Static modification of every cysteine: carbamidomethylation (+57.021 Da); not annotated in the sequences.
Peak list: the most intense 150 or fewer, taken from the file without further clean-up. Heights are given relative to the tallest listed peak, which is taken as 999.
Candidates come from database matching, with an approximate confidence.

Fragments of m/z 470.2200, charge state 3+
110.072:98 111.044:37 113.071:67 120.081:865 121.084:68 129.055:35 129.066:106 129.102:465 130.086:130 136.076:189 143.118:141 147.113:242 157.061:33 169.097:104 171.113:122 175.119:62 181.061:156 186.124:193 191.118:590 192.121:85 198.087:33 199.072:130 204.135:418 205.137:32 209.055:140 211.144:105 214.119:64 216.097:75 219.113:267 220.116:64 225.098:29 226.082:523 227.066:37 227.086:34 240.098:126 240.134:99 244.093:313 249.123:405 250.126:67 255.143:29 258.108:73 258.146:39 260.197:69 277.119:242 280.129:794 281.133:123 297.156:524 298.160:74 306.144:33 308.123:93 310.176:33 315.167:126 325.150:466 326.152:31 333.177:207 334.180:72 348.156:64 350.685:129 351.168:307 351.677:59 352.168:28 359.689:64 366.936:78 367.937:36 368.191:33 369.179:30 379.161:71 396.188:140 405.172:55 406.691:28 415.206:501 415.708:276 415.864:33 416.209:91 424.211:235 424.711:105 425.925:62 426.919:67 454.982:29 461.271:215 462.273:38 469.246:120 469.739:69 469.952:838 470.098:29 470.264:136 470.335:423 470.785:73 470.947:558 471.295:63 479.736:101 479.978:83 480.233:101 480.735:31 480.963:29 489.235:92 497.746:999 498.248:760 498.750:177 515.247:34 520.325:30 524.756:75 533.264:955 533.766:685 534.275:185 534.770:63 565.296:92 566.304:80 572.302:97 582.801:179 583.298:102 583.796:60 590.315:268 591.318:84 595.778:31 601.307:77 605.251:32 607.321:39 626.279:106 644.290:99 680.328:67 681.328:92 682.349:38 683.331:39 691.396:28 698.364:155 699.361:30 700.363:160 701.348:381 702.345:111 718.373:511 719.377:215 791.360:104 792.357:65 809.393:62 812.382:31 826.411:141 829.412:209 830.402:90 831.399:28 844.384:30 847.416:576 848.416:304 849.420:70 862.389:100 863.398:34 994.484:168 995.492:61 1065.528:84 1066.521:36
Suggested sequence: ENVAFEQEKEGK as its M+1 isotope - high
Calculated monoisotopic mass: 1406.6678 Da
Backbone bonds with an ion: 10 of 11
From protein: Serine beta-lactamase-like protein LACTB, mitochondrial (LACTB, P83111)
Location: 244-255
Residues whose order the peaks leave open: E1-N2
Assigned peaks:
* 120.081 = imm F
* 121.084 = imm F M+1
* 129.102 = y1-H2O
* 130.086 = y1-NH3
* 143.118 = internal-VA-CO
* 147.113 = y1
* 171.113 = internal-VA
* 186.124 = y2-H2O
* 191.118 = internal-AF-CO
* 192.121 = internal-AF-CO M+1
* 204.135 = y2
* 205.137 = y2 M+1
* 214.119 = internal-NV
* 216.097 = a2
* 219.113 = internal-AF
* 220.116 = internal-AF M+1
* 226.082 = b2-H2O
* 227.066 = b2-NH3
* 227.086 = b2-H2O M+1
* 240.098 = internal-EQ-H2O
* 240.134 = internal-EK-H2O
* 244.093 = b2
* 249.123 = internal-FE-CO
* 250.126 = internal-FE-CO M+1
* 258.108 = internal-EQ
* 258.146 = internal-EK
* 277.119 = internal-FE
* 315.167 = a3
* 325.150 = b3-H2O
* 326.152 = b3-H2O M+1
* 333.177 = y3
* 334.180 = y3 M+1
* 348.156 = internal-AFE
* 350.685 = y6-H2O++
* 359.689 = y6++
* 396.188 = b4-H2O
* 415.206 = y7-H2O++
* 415.708 = y7-H2O++ M+1
* 416.209 = y7-H2O++ M+2
* 424.211 = y7++
* 424.711 = y7++ M+1
* 461.271 = y4
* 462.273 = y4 M+1
* 489.235 = y8-NH3++
* 497.746 = y8++
* 498.248 = y8++ M+1
* 498.750 = y8++ M+2
* 515.247 = internal-EQEK
* 524.756 = y9-NH3++
* 533.264 = y9++
* 533.766 = y9++ M+1
* 572.302 = y5-H2O
* 582.801 = y10++
* 583.298 = y10++ M+1
* 583.796 = y10++ M+2
* 590.315 = y5
* 591.318 = y5 M+1
* 700.363 = y6-H2O
* 701.348 = y6-NH3
* 702.345 = y6-NH3 M+1
* 718.373 = y6
* 719.377 = y6 M+1
* 829.412 = y7-H2O
* 847.416 = y7
* 848.416 = y7 M+1
* 849.420 = y7 M+2
* 994.484 = y8
* 995.492 = y8 M+1
* 1065.528 = y9

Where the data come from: The sample analysed here came from Homo sapiens. Proteins were cut into peptides with trypsin. Fragmentation technique: HCD.